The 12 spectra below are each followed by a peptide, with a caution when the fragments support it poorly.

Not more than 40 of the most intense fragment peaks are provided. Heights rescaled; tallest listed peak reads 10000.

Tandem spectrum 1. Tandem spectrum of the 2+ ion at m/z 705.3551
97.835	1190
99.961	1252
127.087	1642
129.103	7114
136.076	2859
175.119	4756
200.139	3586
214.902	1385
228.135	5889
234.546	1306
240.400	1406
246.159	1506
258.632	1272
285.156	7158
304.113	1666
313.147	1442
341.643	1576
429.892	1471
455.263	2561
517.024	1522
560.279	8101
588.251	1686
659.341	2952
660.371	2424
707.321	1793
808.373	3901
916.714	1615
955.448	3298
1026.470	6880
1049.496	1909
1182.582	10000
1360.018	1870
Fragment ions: 129.10 -> a1; 175.12 -> y1; 200.14 -> a2; 228.14 -> b2; 246.16 -> y2; 285.16 -> b3; 304.11 -> STD internal; 455.26 -> b5; 707.32 -> y7; 808.37 -> y8; 955.45 -> y9; 1026.47 -> y10; 1182.58 -> y12
Candidates: {"(+57.02)-VAGVAFTGSTDTAR": "fair, 65%"}

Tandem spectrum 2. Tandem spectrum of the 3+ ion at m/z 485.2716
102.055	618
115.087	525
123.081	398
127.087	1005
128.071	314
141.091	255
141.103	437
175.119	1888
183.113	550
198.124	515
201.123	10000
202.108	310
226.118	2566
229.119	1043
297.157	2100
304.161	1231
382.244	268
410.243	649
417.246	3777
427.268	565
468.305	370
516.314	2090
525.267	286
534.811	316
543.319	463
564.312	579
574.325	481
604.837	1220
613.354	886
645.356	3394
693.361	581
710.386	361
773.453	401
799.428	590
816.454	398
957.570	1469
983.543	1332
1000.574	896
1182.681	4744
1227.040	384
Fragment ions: 102.06 -> Imm-E; 175.12 -> y1; 198.12 -> PQ-CO internal; 201.12 -> a2; 226.12 -> PQ internal; 229.12 -> b2; 297.16 -> PQA internal; 304.16 -> y2; 410.24 -> LPQA internal; 417.25 -> y3; 516.31 -> y4; 525.27 -> b5; 604.84 -> y10-NH3++; 613.35 -> y10++; 645.36 -> y5; 710.39 -> PQALK(+43.01)E internal; 799.43 -> y6-NH3; 816.45 -> y6; 983.54 -> y8-NH3; 1000.57 -> y8
Candidates: {"DLPQALK(+43.01)EVLER": "good, 90%"}

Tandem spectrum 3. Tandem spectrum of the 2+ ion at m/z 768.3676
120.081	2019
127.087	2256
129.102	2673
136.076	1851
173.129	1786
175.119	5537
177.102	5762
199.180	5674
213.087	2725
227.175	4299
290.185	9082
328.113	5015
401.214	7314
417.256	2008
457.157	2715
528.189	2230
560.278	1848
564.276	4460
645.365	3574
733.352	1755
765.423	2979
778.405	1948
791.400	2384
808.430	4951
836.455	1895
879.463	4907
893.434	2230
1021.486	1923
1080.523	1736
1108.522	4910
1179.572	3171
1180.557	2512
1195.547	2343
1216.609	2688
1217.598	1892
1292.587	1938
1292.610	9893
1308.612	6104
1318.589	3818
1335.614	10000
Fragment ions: 136.08 -> Imm-Y; 173.13 -> a2; 175.12 -> y1; 328.11 -> PDD internal; 417.26 -> y3; 457.16 -> PDDE internal; 528.19 -> PDDEA internal; 645.37 -> y5; 791.40 -> y6-NH3; 808.43 -> y6; 879.46 -> y7; 1318.59 -> y11-NH3; 1335.61 -> y11
Candidates: {"LSPDDEAYDIAK(+43.01)R": "good, 90%"}

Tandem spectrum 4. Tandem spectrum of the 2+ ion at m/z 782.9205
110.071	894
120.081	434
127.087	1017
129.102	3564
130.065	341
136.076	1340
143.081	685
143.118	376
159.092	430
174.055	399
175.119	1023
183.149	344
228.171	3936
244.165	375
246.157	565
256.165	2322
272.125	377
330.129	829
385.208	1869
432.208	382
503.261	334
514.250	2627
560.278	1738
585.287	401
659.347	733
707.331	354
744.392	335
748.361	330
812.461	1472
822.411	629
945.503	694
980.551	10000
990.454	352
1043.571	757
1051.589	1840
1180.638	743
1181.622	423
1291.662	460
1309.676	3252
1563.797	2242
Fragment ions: 129.10 -> a1; 175.12 -> y1; 228.17 -> a2; 256.17 -> b2; 330.13 -> EEA internal; 385.21 -> b3; 514.25 -> b4; 585.29 -> b5; 812.46 -> y8; 980.55 -> y10; 1051.59 -> y11; 1180.64 -> y12; 1291.66 -> y13-H2O; 1309.68 -> y13
Candidates: {"(+57.02)-VVEEAPAPGLGAELR": "speculative, 35%"}

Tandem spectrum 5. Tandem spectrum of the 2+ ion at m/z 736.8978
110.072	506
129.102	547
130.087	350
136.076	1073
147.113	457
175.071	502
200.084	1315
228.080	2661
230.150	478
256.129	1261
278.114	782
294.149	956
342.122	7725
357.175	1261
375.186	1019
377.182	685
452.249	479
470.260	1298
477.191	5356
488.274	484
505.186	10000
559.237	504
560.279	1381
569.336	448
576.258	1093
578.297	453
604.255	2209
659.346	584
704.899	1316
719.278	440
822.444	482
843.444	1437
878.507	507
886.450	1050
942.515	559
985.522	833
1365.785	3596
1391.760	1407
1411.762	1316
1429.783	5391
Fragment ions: 110.07 -> Imm-H; 129.10 -> y1-H2O; 130.09 -> y1-NH3; 147.11 -> y1; 175.07 -> b2; 230.15 -> y2-CH4SO; 256.13 -> b3-H2O; 294.15 -> y2; 357.18 -> b4-H2O; 375.19 -> b4; 470.26 -> b5-H2O; 488.27 -> b5; 569.34 -> b6-H2O; 578.30 -> y5; 704.90 -> precursor-CH4SO++; 886.45 -> y7; 985.52 -> y8
Candidates: {"SSVTLVHK(+43.01)GNIM(+15.99)K": "fair, 70%"}

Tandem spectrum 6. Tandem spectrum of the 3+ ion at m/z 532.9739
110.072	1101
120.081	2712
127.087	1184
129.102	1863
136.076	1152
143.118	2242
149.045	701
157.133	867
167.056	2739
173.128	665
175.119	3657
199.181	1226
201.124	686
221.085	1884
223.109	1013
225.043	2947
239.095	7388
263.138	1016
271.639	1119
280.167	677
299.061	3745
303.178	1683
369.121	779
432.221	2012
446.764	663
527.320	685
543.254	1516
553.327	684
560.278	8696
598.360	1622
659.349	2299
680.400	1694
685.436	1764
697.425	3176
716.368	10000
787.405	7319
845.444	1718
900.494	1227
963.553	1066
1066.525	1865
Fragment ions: 175.12 -> y1; 199.18 -> a2; 271.64 -> y4-H2O++; 303.18 -> y2; 432.22 -> y3; 527.32 -> b4; 543.25 -> y4-NH3; 560.28 -> y4; 598.36 -> b5; 659.35 -> y5; 680.40 -> b6-NH3; 697.43 -> b6; 716.37 -> y6; 787.41 -> y7; 900.49 -> y8
Candidates: {"LLEK(+43.01)AVLAGVQEQR": "fair, 80%", "(+43.01)-LLEKAVLAGVQEQR": "speculative, 10%"}

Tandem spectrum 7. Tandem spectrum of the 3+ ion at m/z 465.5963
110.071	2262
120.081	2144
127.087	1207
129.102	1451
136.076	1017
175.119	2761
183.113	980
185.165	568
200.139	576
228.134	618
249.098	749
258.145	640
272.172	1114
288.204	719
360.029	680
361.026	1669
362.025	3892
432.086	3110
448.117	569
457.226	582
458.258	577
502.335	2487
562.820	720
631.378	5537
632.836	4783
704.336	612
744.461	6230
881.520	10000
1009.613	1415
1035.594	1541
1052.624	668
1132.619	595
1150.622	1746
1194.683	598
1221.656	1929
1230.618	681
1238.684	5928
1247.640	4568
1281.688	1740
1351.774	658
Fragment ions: 110.07 -> Imm-H; 175.12 -> y1; 200.14 -> a2; 228.13 -> b2; 288.20 -> y2; 502.34 -> y4; 631.38 -> y5; 632.84 -> y10-NH3++; 744.46 -> y6; 881.52 -> y7; 1035.59 -> y8-NH3; 1052.62 -> y8; 1150.62 -> y9-NH3; 1281.69 -> y10
Candidates: {"INDK(+43.01)HIETILR": "fair, 80%", "(+43.01)-INDKHIETILR": "speculative, 10%"}

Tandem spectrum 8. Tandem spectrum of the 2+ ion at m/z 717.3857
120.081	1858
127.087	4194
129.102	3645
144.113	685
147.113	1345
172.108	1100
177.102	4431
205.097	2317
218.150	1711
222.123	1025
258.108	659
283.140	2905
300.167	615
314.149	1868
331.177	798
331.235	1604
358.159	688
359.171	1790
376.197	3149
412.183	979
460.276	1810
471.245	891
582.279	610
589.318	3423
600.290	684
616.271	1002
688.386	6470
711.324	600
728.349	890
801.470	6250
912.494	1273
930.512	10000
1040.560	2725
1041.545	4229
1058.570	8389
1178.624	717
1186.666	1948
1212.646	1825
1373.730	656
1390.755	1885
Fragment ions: 120.08 -> Imm-F; 129.10 -> y1-H2O; 147.11 -> y1; 177.10 -> a2; 205.10 -> b2; 218.15 -> y2; 258.11 -> QE internal; 300.17 -> K(+43.01)Q internal; 331.24 -> y3; 358.16 -> VEE internal; 359.17 -> b3-NH3; 376.20 -> b3; 460.28 -> y4; 471.25 -> EIVE internal; 589.32 -> y5; 616.27 -> b5-NH3; 688.39 -> y6; 801.47 -> y7; 912.49 -> y8-H2O; 930.51 -> y8; 1040.56 -> y9-H2O; 1041.55 -> y9-NH3; 1058.57 -> y9; 1212.65 -> y10-NH3
Candidates: {"GFK(+43.01)QEIVEELAK": "good, 90%"}

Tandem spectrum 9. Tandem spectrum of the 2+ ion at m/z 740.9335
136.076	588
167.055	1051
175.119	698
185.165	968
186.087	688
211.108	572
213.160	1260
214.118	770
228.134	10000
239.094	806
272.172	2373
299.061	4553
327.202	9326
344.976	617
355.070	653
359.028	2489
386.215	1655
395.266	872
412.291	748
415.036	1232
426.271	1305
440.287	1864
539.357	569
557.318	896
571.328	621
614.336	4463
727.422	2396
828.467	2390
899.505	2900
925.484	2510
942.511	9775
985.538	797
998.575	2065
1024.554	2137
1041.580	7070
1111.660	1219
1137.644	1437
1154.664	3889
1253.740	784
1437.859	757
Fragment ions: 175.12 -> y1; 185.17 -> VL-CO internal; 211.11 -> b2-NH3; 213.16 -> VL internal; 214.12 -> NV internal; 228.13 -> b2; 272.17 -> y2; 327.20 -> b3; 386.22 -> y3; 412.29 -> a4; 426.27 -> NVLV internal; 440.29 -> b4; 539.36 -> b5; 557.32 -> y4; 614.34 -> y5; 727.42 -> y6; 828.47 -> y7; 925.48 -> y8-NH3; 942.51 -> y8; 1024.55 -> y9-NH3; 1041.58 -> y9; 1137.64 -> y10-NH3; 1154.66 -> y10; 1253.74 -> y11
Candidates: {"LNVLVNTLGK(+43.01)NPR": "good, 90%"}

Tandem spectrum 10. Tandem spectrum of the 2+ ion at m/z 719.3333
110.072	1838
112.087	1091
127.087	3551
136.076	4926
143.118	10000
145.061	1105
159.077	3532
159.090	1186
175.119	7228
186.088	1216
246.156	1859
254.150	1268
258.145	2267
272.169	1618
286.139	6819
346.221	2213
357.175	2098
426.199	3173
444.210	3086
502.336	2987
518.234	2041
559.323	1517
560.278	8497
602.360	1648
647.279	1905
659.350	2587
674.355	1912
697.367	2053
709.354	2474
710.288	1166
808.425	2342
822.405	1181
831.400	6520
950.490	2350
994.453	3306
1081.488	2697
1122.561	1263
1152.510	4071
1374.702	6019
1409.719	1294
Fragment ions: 112.09 -> Imm-R-NH3; 136.08 -> Imm-Y; 159.08 -> AS internal; 175.12 -> y1; 258.15 -> a2; 286.14 -> b2; 357.18 -> b3; 426.20 -> b4-H2O; 444.21 -> b4; 518.23 -> y4; 647.28 -> y5; 831.40 -> y7; 994.45 -> y8; 1081.49 -> y9; 1152.51 -> y10
Candidates: {"LD(+57.02)ASYIAEDNNR": "tentative, 55%", "(+57.02)-LDASYIAEDNNR": "speculative, 20%"}

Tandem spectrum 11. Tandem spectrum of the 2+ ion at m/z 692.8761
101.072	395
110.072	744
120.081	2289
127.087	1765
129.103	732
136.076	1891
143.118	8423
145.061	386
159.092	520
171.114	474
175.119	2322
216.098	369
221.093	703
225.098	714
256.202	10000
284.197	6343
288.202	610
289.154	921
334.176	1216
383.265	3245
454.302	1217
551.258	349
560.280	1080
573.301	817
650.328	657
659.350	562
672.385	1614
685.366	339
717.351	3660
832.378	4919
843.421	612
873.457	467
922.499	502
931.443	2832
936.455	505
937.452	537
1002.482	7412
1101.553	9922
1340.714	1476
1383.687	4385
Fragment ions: 143.12 -> a1; 145.06 -> GS internal; 171.11 -> b1; 175.12 -> y1; 256.20 -> a2; 284.20 -> b2; 383.27 -> b3; 454.30 -> b4; 573.30 -> y5; 717.35 -> y7; 832.38 -> y8; 931.44 -> y9; 1002.48 -> y10; 1101.55 -> y11
Candidates: {"(+57.02)-ILVAVDGSPVSDR": "good, 85%"}

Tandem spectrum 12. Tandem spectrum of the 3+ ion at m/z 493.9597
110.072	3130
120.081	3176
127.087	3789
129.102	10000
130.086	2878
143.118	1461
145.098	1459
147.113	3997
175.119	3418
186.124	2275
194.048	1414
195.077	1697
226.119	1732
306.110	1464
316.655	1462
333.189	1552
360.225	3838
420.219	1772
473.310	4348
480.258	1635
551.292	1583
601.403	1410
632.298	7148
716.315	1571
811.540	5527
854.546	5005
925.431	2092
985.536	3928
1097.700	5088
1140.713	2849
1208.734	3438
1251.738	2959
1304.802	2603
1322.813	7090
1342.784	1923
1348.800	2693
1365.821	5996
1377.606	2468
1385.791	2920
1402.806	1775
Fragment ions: 129.10 -> y1-H2O; 130.09 -> y1-NH3; 145.10 -> y3++; 147.11 -> y1; 195.08 -> b2-NH3; 360.23 -> y4; 473.31 -> y5; 601.40 -> y6; 811.54 -> y8; 1140.71 -> y11; 1251.74 -> y12-NH3; 1348.80 -> y13-NH3; 1365.82 -> y13
Candidates: {"NPQTGK(+43.01)PIKIAAAK": "fair, 65%", "NPQTGKPIK(+43.01)IAAAK": "speculative, 5%"}

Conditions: In terms of species, the sample is from Pseudomonas aeruginosa BWHPSA046. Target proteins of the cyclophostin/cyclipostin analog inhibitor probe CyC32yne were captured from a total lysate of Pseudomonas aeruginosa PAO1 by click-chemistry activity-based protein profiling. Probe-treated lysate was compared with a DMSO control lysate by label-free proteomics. Protease used: trypsin. Instrument for these spectra: Q Exactive Plus. Peaks come from MaxQuant's processed lists, in which most multiply charged fragments are given as 1+.